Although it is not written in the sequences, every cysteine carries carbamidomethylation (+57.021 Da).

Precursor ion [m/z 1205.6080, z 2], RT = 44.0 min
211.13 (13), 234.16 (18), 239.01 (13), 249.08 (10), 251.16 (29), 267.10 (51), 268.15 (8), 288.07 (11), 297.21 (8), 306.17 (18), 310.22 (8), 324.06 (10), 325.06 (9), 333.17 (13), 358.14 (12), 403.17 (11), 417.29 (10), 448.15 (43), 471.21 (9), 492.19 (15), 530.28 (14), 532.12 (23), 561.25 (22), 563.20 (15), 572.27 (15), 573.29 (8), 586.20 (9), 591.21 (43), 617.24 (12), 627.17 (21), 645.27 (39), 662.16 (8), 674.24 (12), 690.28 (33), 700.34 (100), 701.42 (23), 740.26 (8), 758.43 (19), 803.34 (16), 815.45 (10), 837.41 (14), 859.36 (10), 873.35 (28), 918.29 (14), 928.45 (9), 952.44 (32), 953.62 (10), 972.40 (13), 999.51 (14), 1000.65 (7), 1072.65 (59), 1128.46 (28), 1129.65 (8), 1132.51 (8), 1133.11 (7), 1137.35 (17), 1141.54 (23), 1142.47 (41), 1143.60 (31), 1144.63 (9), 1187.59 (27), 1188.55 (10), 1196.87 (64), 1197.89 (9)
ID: HEGPAVVFDSQDEALDGIINRK [99%]
Elemental formula: C104H164N30O36
Error: +3.7 ppm
Explained intensity: 46%
Cleavages seen: 14 of 21
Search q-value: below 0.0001
From protein: Dihydroxy-acid dehydratase (ilvD, P51785)
Precursor neutral mass: 2409.201 Da
Order not shown by the fragments: H1-E2, P4-A5, S10-E13, G17-I18, N20-R21
Fragment assignments: 239.01 = a2; 249.08 = b2-H2O; 267.10 = b2; 324.06 = b3; 403.17 = b4-H2O; 417.29 = y3; 492.19 = b5; 530.28 = y4; 563.20 = a6; 591.21 = b6; 662.16 = a7; 690.28 = b7; 700.34 = y6; 701.42 = y6 isotope; 815.45 = y7; 837.41 = b8; 928.45 = y8; 952.44 = b9; 953.62 = b9 isotope; 999.51 = y9; 1000.65 = y9 isotope; 1072.65 = y20++; 1132.51 = b21++; 1196.87 = precursor-H2O++

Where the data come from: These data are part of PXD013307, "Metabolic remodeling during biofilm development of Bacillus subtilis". Sample: Bacillus subtilis subsp. subtilis NCIB 3610 = ATCC 6051 = DSM 10. Sample conditions: strain: NCIB 3610; material: pellicle biofilm cells; time: 32 h. The peptides result from digestion with trypsin. MS2 fragmentation method: HCD. Low-resolution MS/MS; allow 0.5 m/z on fragment masses.